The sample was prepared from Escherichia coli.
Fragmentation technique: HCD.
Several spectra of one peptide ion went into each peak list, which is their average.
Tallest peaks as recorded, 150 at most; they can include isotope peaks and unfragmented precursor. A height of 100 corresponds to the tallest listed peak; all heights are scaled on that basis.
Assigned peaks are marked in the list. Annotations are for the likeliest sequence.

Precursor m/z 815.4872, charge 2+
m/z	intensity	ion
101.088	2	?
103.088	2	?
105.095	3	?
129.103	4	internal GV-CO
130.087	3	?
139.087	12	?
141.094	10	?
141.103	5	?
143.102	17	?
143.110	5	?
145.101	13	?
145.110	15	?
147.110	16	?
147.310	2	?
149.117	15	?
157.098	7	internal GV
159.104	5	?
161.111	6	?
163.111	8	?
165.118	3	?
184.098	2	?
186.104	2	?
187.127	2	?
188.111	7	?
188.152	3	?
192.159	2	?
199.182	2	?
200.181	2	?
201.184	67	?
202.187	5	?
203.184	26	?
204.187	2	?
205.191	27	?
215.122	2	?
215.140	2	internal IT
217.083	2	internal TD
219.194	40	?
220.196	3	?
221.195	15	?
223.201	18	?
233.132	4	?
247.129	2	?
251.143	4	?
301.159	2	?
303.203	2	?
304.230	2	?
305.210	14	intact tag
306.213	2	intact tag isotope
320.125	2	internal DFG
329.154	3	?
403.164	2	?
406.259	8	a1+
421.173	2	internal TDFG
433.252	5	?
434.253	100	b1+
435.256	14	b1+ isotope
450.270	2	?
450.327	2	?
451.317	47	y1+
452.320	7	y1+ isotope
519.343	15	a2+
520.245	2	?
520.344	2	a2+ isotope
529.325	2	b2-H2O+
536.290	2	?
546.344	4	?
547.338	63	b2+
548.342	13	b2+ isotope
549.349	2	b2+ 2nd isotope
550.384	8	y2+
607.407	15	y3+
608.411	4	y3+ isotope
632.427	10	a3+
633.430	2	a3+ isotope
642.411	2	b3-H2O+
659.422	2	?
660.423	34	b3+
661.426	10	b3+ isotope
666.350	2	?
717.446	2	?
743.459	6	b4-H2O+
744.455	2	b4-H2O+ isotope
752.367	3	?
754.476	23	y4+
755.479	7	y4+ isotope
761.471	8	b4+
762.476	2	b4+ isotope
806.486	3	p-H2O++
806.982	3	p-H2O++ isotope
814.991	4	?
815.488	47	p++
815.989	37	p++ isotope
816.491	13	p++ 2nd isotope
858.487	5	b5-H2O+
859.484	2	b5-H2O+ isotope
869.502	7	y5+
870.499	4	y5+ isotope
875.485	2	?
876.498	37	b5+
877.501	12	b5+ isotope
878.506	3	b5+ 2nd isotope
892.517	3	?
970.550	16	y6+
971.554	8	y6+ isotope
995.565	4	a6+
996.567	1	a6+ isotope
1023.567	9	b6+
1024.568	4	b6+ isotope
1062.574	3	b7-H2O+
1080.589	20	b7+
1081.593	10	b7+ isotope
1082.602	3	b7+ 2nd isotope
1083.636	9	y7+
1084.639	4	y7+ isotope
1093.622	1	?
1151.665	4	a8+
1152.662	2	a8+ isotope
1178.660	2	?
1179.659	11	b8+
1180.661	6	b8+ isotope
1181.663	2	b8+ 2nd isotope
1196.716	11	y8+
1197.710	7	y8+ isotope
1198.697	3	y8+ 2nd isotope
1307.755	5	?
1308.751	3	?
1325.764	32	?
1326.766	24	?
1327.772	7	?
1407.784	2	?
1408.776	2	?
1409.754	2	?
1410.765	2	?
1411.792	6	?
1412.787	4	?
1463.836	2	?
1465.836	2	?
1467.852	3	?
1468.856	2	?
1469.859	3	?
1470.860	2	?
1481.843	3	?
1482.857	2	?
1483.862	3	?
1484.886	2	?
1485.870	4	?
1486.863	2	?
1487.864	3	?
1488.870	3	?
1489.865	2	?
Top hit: (+304.21)-ELITDFGVK(+304.21) (confidence 0.99)
Modified residues: an iTRAQ 8-plex tag on the N-terminus and an iTRAQ 8-plex tag on K9 | Theoretical neutral mass: 1628.9599 Da | Matched intensity: 58% | Cleavages seen: 8 of 8 | Protein match: Purine nucleoside phosphorylase DeoD-type (deoD, P0ABP8) | Residues: 76-84 | Residues the ladder does not order: none